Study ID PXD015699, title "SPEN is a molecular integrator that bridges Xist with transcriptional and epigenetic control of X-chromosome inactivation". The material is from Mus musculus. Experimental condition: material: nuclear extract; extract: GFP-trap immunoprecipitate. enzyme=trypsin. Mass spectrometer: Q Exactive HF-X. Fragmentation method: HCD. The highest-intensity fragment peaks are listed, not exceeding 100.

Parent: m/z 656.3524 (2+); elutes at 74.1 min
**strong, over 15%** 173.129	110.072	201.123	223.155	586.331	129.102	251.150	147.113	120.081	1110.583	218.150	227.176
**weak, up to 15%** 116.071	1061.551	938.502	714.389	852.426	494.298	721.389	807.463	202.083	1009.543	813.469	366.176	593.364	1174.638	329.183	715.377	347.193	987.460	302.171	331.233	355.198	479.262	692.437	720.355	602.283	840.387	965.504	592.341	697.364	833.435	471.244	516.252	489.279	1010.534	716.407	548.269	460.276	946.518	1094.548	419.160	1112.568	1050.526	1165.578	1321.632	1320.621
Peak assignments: 147.113 y1, 218.150 y2, 347.193 y3, 460.276 y4, 720.355 y6, 833.435 y7, 946.518 y8, 1061.551 y9, 1174.638 y10, 251.150 b2, 366.176 b3, 479.262 b4, 592.341 b5, 721.389 b6, 852.426 b7, 965.504 b8, 1094.548 b9, 1165.578 b10, 129.102 y1-H2O, 201.123 y2-NH3, 329.183 y3-H2O, 223.155 a2, 227.176 int LI, 471.244 int DLIE, 110.072 Imm-H
Proposed sequence: HLDLIEMLEAK - 0.99
Molecular formula: C58H98N14O18S | Theoretical neutral mass: 1310.6904 Da | Matched intensity: 50% | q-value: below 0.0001 | Source protein: Structural maintenance of chromosomes protein 5 (Smc5, Q8CG46) | Location: 259-269